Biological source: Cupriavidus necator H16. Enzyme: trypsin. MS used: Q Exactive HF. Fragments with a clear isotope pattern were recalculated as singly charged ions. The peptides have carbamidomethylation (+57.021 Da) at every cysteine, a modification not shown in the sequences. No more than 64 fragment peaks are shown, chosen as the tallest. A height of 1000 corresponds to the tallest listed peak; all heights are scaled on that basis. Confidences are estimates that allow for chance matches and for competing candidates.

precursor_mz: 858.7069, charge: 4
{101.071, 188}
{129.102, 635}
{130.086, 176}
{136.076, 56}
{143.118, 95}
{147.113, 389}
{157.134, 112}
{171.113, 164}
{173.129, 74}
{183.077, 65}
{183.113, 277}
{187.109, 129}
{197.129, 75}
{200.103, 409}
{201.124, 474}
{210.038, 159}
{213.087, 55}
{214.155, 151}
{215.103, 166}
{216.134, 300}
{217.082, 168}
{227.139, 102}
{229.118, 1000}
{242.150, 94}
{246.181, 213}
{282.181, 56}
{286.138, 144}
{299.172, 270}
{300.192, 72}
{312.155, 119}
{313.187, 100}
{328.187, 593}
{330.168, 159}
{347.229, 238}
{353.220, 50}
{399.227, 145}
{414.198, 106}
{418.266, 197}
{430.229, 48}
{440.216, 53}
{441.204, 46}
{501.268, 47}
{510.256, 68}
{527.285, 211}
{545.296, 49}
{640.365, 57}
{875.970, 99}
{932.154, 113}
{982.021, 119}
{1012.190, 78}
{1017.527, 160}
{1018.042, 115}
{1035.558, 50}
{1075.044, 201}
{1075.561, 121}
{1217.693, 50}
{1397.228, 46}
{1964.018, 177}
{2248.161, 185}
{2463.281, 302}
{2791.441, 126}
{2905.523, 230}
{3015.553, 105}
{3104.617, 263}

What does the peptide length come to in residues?
A total of 32 residues.

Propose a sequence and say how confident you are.
LDVAQISEISKVDAPDTFERPIYAGNAIATVK
Conf.: 0.99

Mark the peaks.
m/z 147.113: y1
m/z 246.181: y2
m/z 347.229: y3
m/z 418.266: y4
m/z 1217.693: y12
m/z 875.970: y16^2
m/z 982.021: y18^2
m/z 1017.527: y19^2
m/z 1075.044: y20^2
m/z 2248.161: y21
m/z 2463.281: y23
m/z 2905.523: y27
m/z 3104.617: y29
m/z 1035.558: y29^3
m/z 229.118: b2
m/z 328.187: b3
m/z 399.227: b4
m/z 527.285: b5
m/z 640.365: b6
m/z 129.102: y1-18
m/z 130.086: y1-17
m/z 3015.553: y28-18
m/z 510.256: b5-17
m/z 201.124: a2
m/z 300.192: a3
m/z 143.118: VA-28 internal
m/z 171.113: VA internal
m/z 187.109: DV-28 internal
m/z 200.103: AQ internal
m/z 213.087: PD internal
m/z 214.155: QI-28 internal
m/z 215.103: DV internal
m/z 216.134: SK internal
m/z 217.082: SE internal
m/z 242.150: QI internal
m/z 286.138: DVA internal
m/z 299.172: VAQ internal
m/z 312.155: ISE-18 internal
m/z 313.187: AQI internal
m/z 330.168: ISE internal
m/z 414.198: DVAQ internal
m/z 430.229: SKVD internal
m/z 101.071: imm. Q
m/z 136.076: imm. Y

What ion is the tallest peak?
Ion: b2. m/z: 229.118. Corresponds to the first 2 residues (LD), charge 1+.

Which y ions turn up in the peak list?
y1, y2, y3, y4, y12, y16, y18, y19, y20, y21, y23, y27 and y29.

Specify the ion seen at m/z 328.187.
The signal at m/z 328.187 is annotated b3: the first 3 residues (LDV), charge 1+.

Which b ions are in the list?
b2, b3, b4, b5 and b6.